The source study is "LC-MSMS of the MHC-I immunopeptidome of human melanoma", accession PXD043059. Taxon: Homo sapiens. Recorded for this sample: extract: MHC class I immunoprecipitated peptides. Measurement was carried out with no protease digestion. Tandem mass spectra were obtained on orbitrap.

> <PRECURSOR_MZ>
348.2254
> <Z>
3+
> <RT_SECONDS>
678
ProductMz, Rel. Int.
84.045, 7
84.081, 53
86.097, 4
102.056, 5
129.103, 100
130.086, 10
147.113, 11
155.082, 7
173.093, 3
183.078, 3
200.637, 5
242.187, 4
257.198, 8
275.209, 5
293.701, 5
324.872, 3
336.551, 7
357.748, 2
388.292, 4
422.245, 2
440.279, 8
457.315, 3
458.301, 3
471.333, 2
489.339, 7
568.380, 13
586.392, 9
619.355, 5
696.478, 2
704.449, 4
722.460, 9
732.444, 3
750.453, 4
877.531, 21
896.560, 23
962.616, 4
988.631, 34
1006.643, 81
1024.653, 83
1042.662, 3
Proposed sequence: EAKKPTIKK
Reliability: very strong, 99%
Competing matches: none
PTMs: none
Molecular formula: C47H87N13O13
Share of listed intensity explained: 50%
Cleavages seen: 7 of 8
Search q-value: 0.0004
Order not shown by the fragments: A2-K3
Identified fragments:
147.113	y1
275.209	y2
388.292	y3
489.339	y4
586.392	y5
293.701	y5++
357.748	y6++
457.315	y8++
896.560	b8
129.103	y1-H2O
130.086	y1-NH3
257.198	y2-H2O
471.333	y4-H2O
568.380	y5-H2O
696.478	y6-H2O
183.078	b2-H2O
750.453	b7-H2O
102.056	a1
173.093	a2
1042.662	precursor
84.045	immonium E-H2O
84.081	immonium K-NH3
86.097	immonium L/I